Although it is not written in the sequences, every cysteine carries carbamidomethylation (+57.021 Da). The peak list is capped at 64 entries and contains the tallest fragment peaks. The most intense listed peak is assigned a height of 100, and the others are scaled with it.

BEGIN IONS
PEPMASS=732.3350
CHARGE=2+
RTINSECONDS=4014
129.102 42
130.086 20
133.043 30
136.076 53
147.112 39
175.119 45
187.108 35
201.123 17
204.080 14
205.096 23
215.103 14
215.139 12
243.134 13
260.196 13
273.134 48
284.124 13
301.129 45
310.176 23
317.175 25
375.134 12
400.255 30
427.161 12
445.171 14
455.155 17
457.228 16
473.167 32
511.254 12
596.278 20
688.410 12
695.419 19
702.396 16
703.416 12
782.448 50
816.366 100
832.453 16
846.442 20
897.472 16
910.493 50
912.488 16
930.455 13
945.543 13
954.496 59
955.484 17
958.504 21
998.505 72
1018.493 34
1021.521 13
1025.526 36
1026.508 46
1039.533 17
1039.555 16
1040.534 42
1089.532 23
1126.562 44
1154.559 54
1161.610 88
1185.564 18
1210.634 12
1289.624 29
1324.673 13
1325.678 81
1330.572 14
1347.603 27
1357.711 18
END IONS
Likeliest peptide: unidentified
Measured neutral mass: 1462.655 Da

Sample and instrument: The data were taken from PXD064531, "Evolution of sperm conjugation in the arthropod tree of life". Sample conditions: organism: Cuerna striata; material: spermatostyles (pooled from several males); extract: SDS-PAGE gel slice, in-gel tryptic digest; fraction: gel slice 3. For digestion, trypsin was used. Recorded on Orbitrap Fusion Lumos.